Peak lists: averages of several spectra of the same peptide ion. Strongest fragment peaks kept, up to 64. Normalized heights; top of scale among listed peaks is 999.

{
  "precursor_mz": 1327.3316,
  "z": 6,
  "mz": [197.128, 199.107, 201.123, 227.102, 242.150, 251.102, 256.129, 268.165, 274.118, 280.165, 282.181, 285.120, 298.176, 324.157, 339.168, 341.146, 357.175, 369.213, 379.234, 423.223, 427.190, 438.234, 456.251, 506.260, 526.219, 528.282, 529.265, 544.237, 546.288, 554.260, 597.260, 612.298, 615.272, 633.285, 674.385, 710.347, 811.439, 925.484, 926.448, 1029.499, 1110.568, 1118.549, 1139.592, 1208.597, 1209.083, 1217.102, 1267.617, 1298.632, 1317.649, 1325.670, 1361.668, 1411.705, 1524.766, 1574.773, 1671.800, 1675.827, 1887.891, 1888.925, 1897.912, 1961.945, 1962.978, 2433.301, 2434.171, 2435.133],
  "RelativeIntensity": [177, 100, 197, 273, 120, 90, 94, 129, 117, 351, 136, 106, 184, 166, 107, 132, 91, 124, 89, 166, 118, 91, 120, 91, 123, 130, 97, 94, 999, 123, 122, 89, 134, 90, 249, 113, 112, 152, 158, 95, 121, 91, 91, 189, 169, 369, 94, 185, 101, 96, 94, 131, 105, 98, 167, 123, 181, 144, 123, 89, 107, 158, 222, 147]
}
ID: STSGGTAALGCLVKDYFPEPVTVSWNSGALTSGVHTFPAVLQSSGLYSLSSVVTVPSSSLGTQTYIC[+57.0215]NVNHKPSNTK, 0.60; something unlisted, 0.40
What each peak is: internal-PV (197.128) | internal-PE-CO (199.107) | internal-VT (201.123) | internal-PE (227.102) | internal-LQ (242.150) | internal-YS (251.102) | internal-PAV (268.165) | internal-SW (274.118) | internal-PVT-H2O (280.165) | internal-PVT (298.176) | internal-PEP (324.157) | internal-PEPV (423.223) | internal-VKDY (506.260) | y5-H2O (528.282) | y5-NH3 (529.265) | b7-H2O (544.237) | y5 (546.288) | internal-KDYF (554.260) | b8-H2O (615.272) | b8 (633.285) | y6 (674.385) | y7 (811.439) | y8 (925.484) | y18-NH3^2+ (1029.499) | b13 (1118.549) | y22-NH3^2+ (1208.597) | y22-NH3^2+ isotope (1209.083) | y22^2+ (1217.102) | y11 (1298.632) | b15 (1361.668) | y12 (1411.705) | b16 (1524.766) | y13 (1574.773) | b17 (1671.800) | y14 (1675.827) | y16-NH3 (1887.891) | y16-NH3 isotope (1888.925) | b19 (1897.912) | y17 (1961.945) | y17 isotope (1962.978)

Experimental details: Frag. method: HCD.